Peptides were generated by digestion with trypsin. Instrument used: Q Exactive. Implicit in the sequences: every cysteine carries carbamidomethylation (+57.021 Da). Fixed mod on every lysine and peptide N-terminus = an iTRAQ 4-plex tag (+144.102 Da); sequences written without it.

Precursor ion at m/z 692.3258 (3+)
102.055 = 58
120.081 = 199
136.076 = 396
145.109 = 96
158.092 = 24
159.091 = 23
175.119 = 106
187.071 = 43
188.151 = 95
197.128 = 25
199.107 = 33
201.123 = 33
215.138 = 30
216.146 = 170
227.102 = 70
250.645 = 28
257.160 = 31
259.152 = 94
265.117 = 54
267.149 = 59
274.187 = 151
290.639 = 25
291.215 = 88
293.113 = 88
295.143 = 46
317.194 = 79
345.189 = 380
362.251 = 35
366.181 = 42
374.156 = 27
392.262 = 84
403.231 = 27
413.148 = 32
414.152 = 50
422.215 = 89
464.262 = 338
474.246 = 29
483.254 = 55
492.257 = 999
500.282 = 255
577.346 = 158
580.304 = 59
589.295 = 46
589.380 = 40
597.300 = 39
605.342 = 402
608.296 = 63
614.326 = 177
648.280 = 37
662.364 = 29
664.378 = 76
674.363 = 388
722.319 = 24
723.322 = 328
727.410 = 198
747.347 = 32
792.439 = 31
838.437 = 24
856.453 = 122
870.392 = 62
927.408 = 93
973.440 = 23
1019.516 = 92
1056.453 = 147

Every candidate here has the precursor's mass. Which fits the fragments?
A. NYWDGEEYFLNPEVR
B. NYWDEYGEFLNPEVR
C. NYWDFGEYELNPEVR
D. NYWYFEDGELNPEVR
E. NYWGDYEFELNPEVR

C: NYWDFGEYELNPEVR. Matched fragment ions of the b and y series: 11 for A, 11 for B, 16 for C, 11 for D and 11 for E.

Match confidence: 99%
Peak labels:
102.055 imm. E
120.081 imm. F
136.076 imm. Y
145.109 whole tag
158.092 y1-NH3
159.091 imm. W
175.119 y1
250.645 y4^2
257.160 y2-NH3
259.152 b1
274.187 y2
403.231 y3
422.215 b2
483.254 y4-NH3
500.282 y4
580.304 a3
597.300 y5-NH3
608.296 b3
614.326 y5
723.322 b4
727.410 y6
838.437 y7-H2O
856.453 y7
870.392 b5
927.408 b6
1019.516 y8
1056.453 b7